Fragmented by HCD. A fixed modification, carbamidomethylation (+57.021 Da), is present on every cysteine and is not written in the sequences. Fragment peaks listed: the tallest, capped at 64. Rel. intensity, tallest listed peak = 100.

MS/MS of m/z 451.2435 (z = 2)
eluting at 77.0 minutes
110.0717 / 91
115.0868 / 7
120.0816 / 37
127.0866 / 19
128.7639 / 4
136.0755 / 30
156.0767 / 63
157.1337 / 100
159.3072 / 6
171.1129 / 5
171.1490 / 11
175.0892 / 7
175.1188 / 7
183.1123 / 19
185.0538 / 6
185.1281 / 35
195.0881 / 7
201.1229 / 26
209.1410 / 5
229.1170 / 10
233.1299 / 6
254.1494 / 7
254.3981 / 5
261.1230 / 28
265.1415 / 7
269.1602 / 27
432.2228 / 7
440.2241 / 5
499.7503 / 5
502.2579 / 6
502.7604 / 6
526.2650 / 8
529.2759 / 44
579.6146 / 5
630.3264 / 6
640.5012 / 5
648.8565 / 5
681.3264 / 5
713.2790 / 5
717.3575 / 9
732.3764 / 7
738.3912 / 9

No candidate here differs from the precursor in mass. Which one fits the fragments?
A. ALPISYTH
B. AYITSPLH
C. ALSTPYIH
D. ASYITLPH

C, sequence ALSTPYIH.

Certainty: confident
Fragment annotation: H immonium (110.0717); Y immonium (136.0755); y1 (156.0767); a2 (157.1337); internal-LS-H2O (183.1123); b2 (185.1281); internal-LS (201.1229); internal-PY-CO (233.1299); b3-H2O (254.1494); internal-PY (261.1230); y4(2+) (265.1415); y2 (269.1602); y3 (432.2228); y4 (529.2759); y5 (630.3264); y6 (717.3575)